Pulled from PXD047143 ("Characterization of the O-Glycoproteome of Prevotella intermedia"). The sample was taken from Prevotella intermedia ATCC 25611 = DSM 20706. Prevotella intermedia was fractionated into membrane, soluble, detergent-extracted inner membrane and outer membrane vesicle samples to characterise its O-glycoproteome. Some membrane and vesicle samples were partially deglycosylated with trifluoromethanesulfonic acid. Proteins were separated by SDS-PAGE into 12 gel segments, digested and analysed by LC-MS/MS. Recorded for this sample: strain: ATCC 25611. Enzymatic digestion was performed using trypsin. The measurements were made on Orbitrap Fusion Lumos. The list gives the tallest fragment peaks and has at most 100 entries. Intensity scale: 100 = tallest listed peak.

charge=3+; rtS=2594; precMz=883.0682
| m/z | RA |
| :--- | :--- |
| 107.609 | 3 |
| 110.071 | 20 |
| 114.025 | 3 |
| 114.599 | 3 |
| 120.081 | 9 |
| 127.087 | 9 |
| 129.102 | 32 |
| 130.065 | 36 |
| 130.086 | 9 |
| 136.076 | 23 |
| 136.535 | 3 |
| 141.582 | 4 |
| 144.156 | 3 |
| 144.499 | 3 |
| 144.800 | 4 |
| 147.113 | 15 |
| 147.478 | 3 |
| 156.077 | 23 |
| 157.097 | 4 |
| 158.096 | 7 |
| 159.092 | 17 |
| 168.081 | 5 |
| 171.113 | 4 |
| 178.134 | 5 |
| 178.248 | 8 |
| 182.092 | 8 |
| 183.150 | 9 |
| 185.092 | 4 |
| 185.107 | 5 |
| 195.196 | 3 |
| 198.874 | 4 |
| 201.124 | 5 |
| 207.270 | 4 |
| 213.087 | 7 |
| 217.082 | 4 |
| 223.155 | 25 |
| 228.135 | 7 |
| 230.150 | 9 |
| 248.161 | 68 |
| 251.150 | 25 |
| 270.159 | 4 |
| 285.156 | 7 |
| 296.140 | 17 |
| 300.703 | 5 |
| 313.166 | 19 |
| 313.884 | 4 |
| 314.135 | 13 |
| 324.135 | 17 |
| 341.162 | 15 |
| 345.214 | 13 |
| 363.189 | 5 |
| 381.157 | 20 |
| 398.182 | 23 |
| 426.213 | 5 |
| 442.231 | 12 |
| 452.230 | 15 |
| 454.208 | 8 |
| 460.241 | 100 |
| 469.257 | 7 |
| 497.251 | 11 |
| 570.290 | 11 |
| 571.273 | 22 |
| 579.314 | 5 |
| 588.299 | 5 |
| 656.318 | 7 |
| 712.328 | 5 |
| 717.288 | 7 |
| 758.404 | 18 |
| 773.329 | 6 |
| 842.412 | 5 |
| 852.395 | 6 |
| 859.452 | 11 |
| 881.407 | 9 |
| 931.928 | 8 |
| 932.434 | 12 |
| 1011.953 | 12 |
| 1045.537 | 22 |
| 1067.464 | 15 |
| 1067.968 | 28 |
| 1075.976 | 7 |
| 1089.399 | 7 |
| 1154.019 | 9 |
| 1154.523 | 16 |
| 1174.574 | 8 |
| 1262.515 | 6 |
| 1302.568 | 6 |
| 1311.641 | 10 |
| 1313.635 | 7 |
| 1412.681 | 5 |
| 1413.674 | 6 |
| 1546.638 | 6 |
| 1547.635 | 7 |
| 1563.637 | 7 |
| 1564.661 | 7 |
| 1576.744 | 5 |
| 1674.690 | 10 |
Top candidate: [+26.0157]-QWGVQC[+57.0215]TGEYTHEWTGLQPDTK (fairly high, 85%)
Modified residues: an acetaldehyde adduct on the N-terminus and carbamidomethylation on C6 | Theoretical neutral mass: 2646.1809 Da | Precursor error: +0.7 ppm | Bonds covered: 17 of 21 | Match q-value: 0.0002 | Measured neutral mass: 2646.183 Da | Order taken from the database: Q1-W2, G8-Y10, G16-L17
Fragment ions: [(147.113, "y1"), (248.161, "y2"), (363.189, "y3"), (460.241, "y4"), (588.299, "y5"), (758.404, "y7"), (859.452, "y8"), (1045.537, "y9"), (1174.574, "y10"), (1311.641, "y11"), (656.318, "y11^2"), (1412.681, "y12"), (881.407, "y15^2"), (931.928, "y16^2"), (1011.953, "y17^2"), (1075.976, "y18^2"), (1154.019, "y20^2"), (341.162, "b2"), (398.182, "b3"), (497.251, "b4"), (129.102, "y1-H2O"), (130.086, "y1-NH3"), (230.150, "y2-H2O"), (442.231, "y4-H2O"), (570.290, "y5-H2O"), (571.273, "y5-NH3"), (1067.464, "y18-NH3^2"), (324.135, "b2-NH3"), (381.157, "b3-NH3"), (127.087, "a1"), (313.166, "a2"), (469.257, "a4"), (157.097, "internal GV"), (171.113, "internal GL"), (185.092, "internal PD-CO"), (213.087, "internal PD"), (217.082, "internal DT"), (228.135, "internal VQ"), (285.156, "internal GVQ"), (314.135, "internal PDT"), (110.071, "immonium H"), (136.076, "immonium Y"), (159.092, "immonium W"), (932.434, "y16^2 M+1"), (1067.968, "y18-NH3^2 M+1"), (1154.523, "y20^2 M+1"), (1413.674, "y12 M+1")]